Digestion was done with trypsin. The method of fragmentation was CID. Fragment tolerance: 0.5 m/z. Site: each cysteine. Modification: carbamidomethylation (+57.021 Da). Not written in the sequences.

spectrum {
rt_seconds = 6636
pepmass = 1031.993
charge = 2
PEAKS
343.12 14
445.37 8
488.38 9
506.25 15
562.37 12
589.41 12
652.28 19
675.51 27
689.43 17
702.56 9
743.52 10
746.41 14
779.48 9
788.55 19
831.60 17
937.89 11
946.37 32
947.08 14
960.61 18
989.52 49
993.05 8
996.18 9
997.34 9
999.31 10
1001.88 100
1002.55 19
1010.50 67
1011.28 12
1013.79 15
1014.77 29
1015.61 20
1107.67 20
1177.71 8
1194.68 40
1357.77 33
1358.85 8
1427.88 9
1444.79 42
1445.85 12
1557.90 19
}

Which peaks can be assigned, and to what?
y4 488.38 | y5 +T 589.41 | y6 +L 702.56 | y7 +E 831.60 | y8 +E 960.61 | y9 +F 1107.67 | y10 +S 1194.68 | y11 +Y 1357.77 | y12 +S 1444.79 | y13 +L 1557.90 | y13²⁺ 779.48 | y16²⁺ +NGY 946.37 | b3 +[+43.0058]-QNG 343.12 | b4 +Y 506.25 | y10-NH3 1177.71 | b6-NH3 689.43 | y11+i 1358.85 | y12+i 1445.85

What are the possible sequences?
[+43.0058]-QNGYLSYSFEELTNARK
Confidence in the match: very likely, 90%

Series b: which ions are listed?
b3 and b4.

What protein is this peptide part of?
Uncharacterized oxidoreductase YqkF (yqkF, P54569), residues 218 to 234.

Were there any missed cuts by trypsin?
The missed-cleavage count is 1, with no cut after R16.